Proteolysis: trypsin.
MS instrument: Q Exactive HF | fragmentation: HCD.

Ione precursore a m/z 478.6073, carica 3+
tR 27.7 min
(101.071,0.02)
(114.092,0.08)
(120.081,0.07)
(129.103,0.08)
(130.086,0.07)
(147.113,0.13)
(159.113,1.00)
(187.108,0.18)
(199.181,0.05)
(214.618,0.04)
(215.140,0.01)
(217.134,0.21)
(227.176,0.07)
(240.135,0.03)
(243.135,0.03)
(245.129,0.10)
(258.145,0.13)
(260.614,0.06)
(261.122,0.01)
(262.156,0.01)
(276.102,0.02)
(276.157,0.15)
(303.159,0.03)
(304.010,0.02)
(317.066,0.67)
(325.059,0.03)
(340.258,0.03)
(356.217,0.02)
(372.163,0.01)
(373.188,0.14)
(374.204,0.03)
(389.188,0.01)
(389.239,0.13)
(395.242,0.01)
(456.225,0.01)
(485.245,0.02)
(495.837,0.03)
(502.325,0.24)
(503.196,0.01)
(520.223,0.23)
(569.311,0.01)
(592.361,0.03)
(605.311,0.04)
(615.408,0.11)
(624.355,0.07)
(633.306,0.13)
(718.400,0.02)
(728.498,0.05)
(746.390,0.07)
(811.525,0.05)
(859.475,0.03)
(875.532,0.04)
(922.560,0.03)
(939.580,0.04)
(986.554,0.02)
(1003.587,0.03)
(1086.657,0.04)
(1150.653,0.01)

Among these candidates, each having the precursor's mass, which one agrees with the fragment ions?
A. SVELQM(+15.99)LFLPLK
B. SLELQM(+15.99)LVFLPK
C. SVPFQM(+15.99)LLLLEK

C, SVPFQM(+15.99)LLLLEK. The b and y ion matches total 3 for A, 1 for B and 11 for C.

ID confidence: secure, 99%
Fragment matches: 147.113 [y1] | 276.157 [y2] | 389.239 [y3] | 502.325 [y4] | 615.408 [y5] | 728.498 [y6] | 875.532 [y7] | 1003.587 [y8] | 1150.653 [y9] | 624.355 [y10²⁺] | 187.108 [b2] | 129.103 [y1-H2O] | 130.086 [y1-NH3] | 258.145 [y2-H2O] | 811.525 [y7-CH4SO] | 986.554 [y8-NH3] | 1086.657 [y9-CH4SO] | 592.361 [y10-CH4SO²⁺] | 159.113 [a2] | 199.181 [LL-CO internal] | 215.140 [LE-CO internal] | 217.134 [PF-CO internal] | 227.176 [LL internal] | 243.135 [LE internal] | 245.129 [PF internal] | 276.102 [QM(+15.99) internal] | 340.258 [LLL internal] | 356.217 [LLE internal] | 373.188 [PFQ internal] | 389.188 [QM(+15.99)L internal] | 520.223 [PFQM(+15.99) internal] | 633.306 [PFQM(+15.99)L internal] | 746.390 [PFQM(+15.99)LL internal] | 101.071 [Imm-Q] | 120.081 [Imm-F]